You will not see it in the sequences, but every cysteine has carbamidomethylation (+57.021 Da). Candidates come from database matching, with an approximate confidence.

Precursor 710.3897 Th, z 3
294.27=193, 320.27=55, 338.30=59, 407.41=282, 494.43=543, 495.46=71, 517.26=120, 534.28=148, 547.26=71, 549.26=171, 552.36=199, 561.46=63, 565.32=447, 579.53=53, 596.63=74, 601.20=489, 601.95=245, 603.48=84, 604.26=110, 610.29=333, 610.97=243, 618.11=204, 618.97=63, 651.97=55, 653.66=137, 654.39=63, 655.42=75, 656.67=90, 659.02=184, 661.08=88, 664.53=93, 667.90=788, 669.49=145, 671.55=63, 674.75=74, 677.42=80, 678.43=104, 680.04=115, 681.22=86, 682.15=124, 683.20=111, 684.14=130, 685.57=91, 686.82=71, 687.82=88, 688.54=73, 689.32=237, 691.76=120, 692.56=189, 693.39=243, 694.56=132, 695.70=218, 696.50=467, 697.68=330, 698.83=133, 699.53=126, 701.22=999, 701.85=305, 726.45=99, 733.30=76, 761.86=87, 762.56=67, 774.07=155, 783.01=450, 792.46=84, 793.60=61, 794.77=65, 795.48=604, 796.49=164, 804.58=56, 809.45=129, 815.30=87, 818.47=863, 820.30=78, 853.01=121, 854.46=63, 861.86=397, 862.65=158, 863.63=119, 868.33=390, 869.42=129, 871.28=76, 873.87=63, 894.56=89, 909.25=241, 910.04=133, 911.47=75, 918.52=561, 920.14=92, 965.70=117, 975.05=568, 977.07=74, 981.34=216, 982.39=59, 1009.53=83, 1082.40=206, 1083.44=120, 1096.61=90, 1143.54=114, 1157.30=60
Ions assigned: 294.27: y2+, 407.41: y3+, 494.43: y4+, 565.32: y5+, 696.50: y6+, 795.48: y7+, 894.56: y8+, 1096.61: y10+, 669.49: y12++, 761.86: y14++, 792.46: b7+, 517.26: b9++, 667.90: b12++, 783.01: b14++, 818.47: b15++, 861.86: b16++, 918.52: b17++, 975.05: b18++, 678.43: y6-H2O+, 659.02: b12-H2O++, 774.07: b14-H2O++, 853.01: b16-H2O++, 495.46: y4+ 13C, 796.49: y7+ 13C
Match: VQHQDALQISDVVMASLLR[Label:13C(6)]
Chance of being right: 0.99
Could also be: none in contention
PTMs: a heavy SILAC label on R19 | Formula: C85[13C]6H155N27O29S | Precursor mass error: +3.1 ppm | Bonds covered: 11 of 18 | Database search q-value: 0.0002

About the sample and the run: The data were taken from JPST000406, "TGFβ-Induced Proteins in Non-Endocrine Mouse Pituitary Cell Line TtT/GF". Taxonomy: Mus musculus. Sample conditions: strain: TtT/GF; material: cultured cells; silac mix: vehicle (light) and TGFβ (heavy); fraction: fraction 8. The proteins underwent trypsin digestion. Mass spectrometer: LTQ Orbitrap. Low-resolution MS/MS; allow 0.5 m/z on fragment masses.